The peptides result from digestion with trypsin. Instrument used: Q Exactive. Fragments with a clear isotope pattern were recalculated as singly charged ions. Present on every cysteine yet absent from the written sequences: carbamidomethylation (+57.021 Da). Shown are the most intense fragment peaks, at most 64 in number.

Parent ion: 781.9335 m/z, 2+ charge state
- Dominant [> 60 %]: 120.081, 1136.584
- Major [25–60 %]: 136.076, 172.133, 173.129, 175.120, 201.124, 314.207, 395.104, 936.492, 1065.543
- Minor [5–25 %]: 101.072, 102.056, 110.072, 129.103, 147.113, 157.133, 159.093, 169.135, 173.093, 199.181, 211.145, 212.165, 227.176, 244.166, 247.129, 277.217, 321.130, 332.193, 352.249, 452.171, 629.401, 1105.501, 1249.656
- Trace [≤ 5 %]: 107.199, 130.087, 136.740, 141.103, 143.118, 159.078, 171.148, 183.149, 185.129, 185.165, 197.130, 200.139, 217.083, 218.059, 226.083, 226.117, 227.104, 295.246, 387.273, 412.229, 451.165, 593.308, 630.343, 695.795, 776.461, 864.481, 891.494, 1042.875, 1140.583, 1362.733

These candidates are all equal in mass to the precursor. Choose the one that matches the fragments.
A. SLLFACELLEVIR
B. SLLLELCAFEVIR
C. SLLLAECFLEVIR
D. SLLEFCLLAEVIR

Select C (SLLLAECFLEVIR). Compare the matched b and y ions: 7 for A, 7 for B, 11 for C and 6 for D.

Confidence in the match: 99%
Ions assigned: 175.12 -> y(1), 387.27 -> y(3), 629.40 -> y(5), 776.46 -> y(6), 936.49 -> y(7), 1065.54 -> y(8), 1136.58 -> y(9), 1249.66 -> y(10), 1362.73 -> y(11), 201.12 -> b(2), 314.21 -> b(3), 173.13 -> a(2), 157.13 -> int LA-28, 185.13 -> int LA, 199.18 -> int LL-28, 227.18 -> int LL, 102.06 -> immonium E, 120.08 -> immonium F